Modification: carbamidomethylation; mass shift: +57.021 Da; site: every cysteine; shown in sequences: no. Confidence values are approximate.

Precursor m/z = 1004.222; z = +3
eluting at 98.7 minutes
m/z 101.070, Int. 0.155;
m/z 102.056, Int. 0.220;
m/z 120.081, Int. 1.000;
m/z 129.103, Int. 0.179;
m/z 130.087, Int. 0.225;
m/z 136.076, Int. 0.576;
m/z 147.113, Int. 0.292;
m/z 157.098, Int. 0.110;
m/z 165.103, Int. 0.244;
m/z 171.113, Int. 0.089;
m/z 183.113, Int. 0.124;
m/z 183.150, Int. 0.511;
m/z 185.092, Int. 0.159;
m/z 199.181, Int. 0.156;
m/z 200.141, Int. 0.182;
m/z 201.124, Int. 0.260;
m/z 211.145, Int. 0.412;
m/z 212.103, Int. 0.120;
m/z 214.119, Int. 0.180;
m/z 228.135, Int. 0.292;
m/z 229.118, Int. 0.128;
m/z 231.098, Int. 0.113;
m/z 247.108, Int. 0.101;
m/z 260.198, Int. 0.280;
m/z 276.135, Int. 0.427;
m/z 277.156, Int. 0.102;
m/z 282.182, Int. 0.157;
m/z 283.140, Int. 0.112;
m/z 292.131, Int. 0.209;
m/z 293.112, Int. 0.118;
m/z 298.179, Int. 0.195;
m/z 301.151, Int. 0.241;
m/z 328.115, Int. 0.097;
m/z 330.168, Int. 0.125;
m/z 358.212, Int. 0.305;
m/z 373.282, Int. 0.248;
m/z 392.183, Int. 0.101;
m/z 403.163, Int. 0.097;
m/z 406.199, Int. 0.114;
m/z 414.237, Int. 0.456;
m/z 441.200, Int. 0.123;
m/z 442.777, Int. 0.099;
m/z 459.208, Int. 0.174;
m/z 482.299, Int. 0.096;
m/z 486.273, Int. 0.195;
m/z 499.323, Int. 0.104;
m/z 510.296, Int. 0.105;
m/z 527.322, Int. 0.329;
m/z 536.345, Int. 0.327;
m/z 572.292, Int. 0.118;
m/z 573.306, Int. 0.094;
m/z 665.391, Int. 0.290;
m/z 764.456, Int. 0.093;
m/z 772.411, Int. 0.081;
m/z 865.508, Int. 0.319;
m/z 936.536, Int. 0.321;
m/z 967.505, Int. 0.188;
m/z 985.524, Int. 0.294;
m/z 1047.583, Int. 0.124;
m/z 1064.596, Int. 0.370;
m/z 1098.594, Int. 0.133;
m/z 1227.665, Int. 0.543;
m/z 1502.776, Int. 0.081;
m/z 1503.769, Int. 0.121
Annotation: y1 = 147.113, y2 = 260.198, y3 = 373.282, y4 = 536.345, y5 = 665.391, y6 = 764.456, y7 = 865.508, y8 = 936.536, y9 = 1064.596, y10 = 1227.665, y12 = 1502.776, b2 = 201.124, b4 = 414.237, b5 = 527.322, b9 = 985.524, b10 = 1098.594, y1-H2O = 129.103, y1-NH3 = 130.087, y9-NH3 = 1047.583, b2-H2O = 183.113, b3-H2O = 282.182, b5-NH3 = 510.296, b9-H2O = 967.505, a5 = 499.323, internal SP-CO = 157.098, internal PI-CO = 183.150, internal SP = 185.092, internal NI-CO = 200.141, internal PI = 211.145, internal VN = 214.119, internal NI = 228.135, internal LD = 229.118, internal TE = 231.098, internal FQ = 276.135, internal YL = 277.156, internal SVN-H2O = 283.140, internal QY = 292.131, internal EY = 293.112, internal ISP = 298.179, internal SVN = 301.151, internal LDT = 330.168, internal PIF = 358.212, internal VEY = 392.183, internal EYL = 406.199, internal LDTE = 459.208, internal PIFQ = 486.273, imm Q = 101.070, imm E = 102.056, imm F = 120.081, imm Y = 136.076, y12 isotope = 1503.769
Best match: LSVNILDTELISPIFQYQATVEYLIK (99%)
Modified residues: none; Monoisotopic mass: 3009.6314 Da; Share of listed intensity explained: 89%; Bond coverage: 16 of 25; Observed mass: 3009.644 Da; Order not fixed by the main ion series: L1-S2, V3-N4, L6-E9, I11-I14, F15-Q16

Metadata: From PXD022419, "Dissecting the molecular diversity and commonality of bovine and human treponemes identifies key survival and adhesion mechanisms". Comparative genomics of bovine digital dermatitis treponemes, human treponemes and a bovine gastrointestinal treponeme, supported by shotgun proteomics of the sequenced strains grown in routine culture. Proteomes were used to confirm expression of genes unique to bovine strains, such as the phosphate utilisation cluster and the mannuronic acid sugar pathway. Sample conditions: organism: Treponema sp. T19; material: cell pellet. Protein digestion was performed with trypsin. What were the spectra measured on? Q Exactive.